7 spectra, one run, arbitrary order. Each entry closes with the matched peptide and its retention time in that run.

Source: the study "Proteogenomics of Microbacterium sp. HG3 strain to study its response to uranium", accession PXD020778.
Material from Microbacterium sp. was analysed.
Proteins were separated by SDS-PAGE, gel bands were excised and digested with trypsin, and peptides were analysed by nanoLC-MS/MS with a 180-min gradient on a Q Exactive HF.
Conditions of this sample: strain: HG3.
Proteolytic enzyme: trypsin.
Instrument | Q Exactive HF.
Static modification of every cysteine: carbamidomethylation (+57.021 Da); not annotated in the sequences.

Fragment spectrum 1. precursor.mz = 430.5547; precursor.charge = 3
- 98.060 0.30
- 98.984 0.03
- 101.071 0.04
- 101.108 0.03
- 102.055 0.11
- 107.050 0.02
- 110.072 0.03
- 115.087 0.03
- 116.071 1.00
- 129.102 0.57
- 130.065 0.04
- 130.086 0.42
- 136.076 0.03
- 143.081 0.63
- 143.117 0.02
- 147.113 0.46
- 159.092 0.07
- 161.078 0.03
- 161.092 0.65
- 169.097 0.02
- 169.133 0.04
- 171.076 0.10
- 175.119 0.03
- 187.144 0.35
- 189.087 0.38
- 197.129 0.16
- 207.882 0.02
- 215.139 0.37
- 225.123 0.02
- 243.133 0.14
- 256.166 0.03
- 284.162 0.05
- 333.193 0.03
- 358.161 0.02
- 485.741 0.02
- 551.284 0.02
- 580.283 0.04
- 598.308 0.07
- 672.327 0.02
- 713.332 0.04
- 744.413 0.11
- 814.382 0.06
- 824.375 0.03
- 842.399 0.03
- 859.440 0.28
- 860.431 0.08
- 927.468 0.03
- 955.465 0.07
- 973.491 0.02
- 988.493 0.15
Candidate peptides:
1) STLEDGRTPWK	0.99
Peak annotations: 101.108: immonium K, 102.055: immonium E, 129.102: y(1)-H2O, 130.086: y(1)-NH3, 147.113: y(1), 159.092: immonium W, 161.092: a(2), 171.076: b(2)-H2O, 189.087: b(2), 284.162: b(3)-H2O, 333.193: y(2), 358.161: int. LED, 485.741: y(8)-H2O^2, 551.284: y(9)^2, 744.413: y(6), 842.399: b(8)-H2O, 859.440: y(7), 988.493: y(8)
RT: 25.1 min

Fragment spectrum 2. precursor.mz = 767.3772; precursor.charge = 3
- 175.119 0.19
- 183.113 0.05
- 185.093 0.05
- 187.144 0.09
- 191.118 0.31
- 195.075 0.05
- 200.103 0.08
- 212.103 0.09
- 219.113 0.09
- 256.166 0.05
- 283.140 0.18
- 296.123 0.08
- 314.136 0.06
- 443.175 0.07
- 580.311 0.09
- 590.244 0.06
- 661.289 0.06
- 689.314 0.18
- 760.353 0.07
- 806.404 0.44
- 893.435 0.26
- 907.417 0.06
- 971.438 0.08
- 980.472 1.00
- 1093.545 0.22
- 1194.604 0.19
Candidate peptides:
1) FAPSEEFVAQTISSPELYER	0.99
Peak annotations: 175.119: y(1), 185.093: int. PS, 191.118: a(2), 200.103: int. AQ, 219.113: b(2), 296.123: int. PSE-H2O, 314.136: int. PSE, 443.175: int. PSEE, 580.311: y(4), 590.244: int. PSEEF, 661.289: b(6), 689.314: int. PSEEFV, 806.404: y(6), 893.435: y(7), 907.417: b(8), 980.472: y(8), 1093.545: y(9), 1194.604: y(10)
RT: 89.8 min

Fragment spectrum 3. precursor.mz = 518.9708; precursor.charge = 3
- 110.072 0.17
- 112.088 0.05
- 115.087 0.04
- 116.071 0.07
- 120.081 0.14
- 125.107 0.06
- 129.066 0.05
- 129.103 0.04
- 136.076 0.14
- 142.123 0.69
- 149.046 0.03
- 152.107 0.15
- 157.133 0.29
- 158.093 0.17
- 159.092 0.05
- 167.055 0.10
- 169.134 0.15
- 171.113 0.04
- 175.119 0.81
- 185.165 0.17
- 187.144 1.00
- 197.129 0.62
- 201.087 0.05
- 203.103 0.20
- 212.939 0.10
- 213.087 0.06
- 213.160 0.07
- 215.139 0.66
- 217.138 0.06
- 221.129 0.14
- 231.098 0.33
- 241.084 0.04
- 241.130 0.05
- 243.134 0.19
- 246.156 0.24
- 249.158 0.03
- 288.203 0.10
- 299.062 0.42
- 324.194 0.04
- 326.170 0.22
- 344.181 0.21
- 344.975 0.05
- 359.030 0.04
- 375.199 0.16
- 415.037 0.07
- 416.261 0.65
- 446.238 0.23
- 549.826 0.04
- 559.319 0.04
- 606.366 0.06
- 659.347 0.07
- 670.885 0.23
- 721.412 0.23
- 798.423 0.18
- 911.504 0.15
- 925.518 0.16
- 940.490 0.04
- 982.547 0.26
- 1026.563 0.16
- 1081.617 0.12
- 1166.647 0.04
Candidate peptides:
1) ITELVAIRQDQLR	0.99
Peak annotations: 112.088: immonium R-NH3, 158.093: y(1)-NH3, 171.113: int. VA, 175.119: y(1), 185.165: int. LV-CO, 187.144: a(2), 197.129: b(2)-H2O, 203.103: int. TE-CO, 213.087: int. TE-H2O, 213.160: int. LV, 215.139: b(2), 231.098: int. TE, 243.134: int. EL, 288.203: y(2), 326.170: b(3)-H2O, 344.181: b(3), 416.261: y(3), 549.826: y(9)^2, 606.366: y(10)^2, 659.347: y(5), 670.885: y(11)^2, 721.412: y(12)^2, 798.423: y(6)-NH3, 911.504: y(7)-NH3, 982.547: y(8)-NH3, 1081.617: y(9)-NH3
RT: 47.0 min

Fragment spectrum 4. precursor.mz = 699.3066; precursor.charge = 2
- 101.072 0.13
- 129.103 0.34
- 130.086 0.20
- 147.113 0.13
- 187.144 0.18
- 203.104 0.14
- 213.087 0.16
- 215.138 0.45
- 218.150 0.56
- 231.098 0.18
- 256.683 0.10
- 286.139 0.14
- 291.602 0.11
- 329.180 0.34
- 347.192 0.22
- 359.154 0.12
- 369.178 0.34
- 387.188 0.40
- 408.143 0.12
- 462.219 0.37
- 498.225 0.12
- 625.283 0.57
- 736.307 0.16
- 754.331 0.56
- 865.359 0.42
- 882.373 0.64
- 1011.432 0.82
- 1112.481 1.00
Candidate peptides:
1) GDITEQEYDEAK	0.99
Peak annotations: 101.072: immonium Q, 129.103: y(1)-H2O, 130.086: y(1)-NH3, 147.113: y(1), 187.144: int. IT-CO, 203.104: int. TE-CO, 213.087: int. TE-H2O, 215.138: int. IT, 218.150: y(2), 231.098: int. TE, 286.139: b(3), 329.180: y(3)-H2O, 347.192: y(3), 359.154: int. TEQ, 369.178: b(4)-H2O, 387.188: b(4), 408.143: int. EYD, 462.219: y(4), 625.283: y(5), 754.331: y(6), 865.359: y(7)-NH3, 1011.432: y(8), 1112.481: y(9)
RT: 23.1 min

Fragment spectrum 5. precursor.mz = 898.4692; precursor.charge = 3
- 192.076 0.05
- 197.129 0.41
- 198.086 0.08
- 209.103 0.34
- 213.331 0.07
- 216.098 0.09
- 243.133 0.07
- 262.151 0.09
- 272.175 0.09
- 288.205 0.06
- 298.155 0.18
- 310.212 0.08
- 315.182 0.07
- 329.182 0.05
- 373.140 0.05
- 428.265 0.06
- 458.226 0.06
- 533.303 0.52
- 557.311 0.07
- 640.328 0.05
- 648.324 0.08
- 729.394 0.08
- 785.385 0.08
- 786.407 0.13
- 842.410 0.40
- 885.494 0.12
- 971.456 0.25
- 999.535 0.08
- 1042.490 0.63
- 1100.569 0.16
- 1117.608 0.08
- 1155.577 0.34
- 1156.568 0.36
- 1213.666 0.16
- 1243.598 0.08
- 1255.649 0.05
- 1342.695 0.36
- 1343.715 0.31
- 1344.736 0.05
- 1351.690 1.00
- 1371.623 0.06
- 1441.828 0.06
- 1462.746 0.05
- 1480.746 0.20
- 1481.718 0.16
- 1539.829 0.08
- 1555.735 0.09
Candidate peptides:
1) KWLETAGVNTLEPVIAEGHDGTISR	0.99
Peak annotations: 197.129: int. PV, 198.086: int. NT-H2O, 216.098: int. NT, 243.133: int. LE, 262.151: y(2), 298.155: b(2)-NH3, 310.212: int. PVI, 315.182: b(2), 329.182: int. NTL, 428.265: b(3), 458.226: int. NTLE, 533.303: y(5), 557.311: b(4), 648.324: y(6), 729.394: b(6), 785.385: y(7), 786.407: b(7), 842.410: y(8), 885.494: b(8), 971.456: y(9), 999.535: b(9), 1042.490: y(10), 1100.569: b(10), 1155.577: y(11), 1213.666: b(11), 1342.695: b(12), 1351.690: y(13), 1462.746: y(14)-H2O, 1480.746: y(14)
RT: 66.1 min

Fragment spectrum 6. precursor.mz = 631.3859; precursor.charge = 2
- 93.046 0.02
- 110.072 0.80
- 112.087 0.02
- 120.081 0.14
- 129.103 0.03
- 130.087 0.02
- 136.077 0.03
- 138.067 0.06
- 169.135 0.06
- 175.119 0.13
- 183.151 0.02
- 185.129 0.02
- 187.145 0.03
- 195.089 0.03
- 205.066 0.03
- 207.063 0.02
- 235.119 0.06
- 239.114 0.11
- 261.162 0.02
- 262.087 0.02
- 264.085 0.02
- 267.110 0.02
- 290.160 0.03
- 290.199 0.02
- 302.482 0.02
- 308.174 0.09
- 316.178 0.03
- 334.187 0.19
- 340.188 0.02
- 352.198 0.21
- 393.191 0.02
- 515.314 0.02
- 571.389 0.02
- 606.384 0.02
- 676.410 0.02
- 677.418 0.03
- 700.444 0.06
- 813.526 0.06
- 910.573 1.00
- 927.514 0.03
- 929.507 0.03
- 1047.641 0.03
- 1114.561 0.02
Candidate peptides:
1) LTHPLELLGIR	0.99
Peak annotations: 110.072: immonium H, 112.087: immonium R-NH3, 175.119: y(1), 187.145: a(2), 235.119: int. HP, 239.114: int. TH, 334.187: b(3)-H2O, 340.188: int. PLE, 352.198: b(3), 515.314: y(9)-H2O^2, 571.389: y(5), 700.444: y(6), 813.526: y(7), 910.573: y(8), 1047.641: y(9)
RT: 68.8 min

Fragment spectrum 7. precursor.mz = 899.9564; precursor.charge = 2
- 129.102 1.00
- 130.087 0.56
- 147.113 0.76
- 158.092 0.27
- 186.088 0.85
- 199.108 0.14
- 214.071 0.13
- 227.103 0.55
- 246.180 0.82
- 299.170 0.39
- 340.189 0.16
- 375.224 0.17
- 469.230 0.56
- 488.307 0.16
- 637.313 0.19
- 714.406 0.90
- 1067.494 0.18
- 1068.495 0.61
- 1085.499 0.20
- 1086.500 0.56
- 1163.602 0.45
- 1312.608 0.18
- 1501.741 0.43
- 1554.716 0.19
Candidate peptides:
1) NAISNHFDSVPELEVK	0.99
Peak annotations: 129.102: y(1)-H2O, 130.087: y(1)-NH3, 147.113: y(1), 158.092: a(2), 186.088: b(2), 199.108: int. PE-CO, 227.103: int. PE, 246.180: y(2), 299.170: b(3), 340.189: int. PEL, 375.224: y(3), 469.230: int. PELE, 488.307: y(4), 637.313: b(6), 714.406: y(6), 1067.494: b(10)-H2O, 1068.495: b(10)-NH3, 1085.499: b(10)
RT: 56.8 min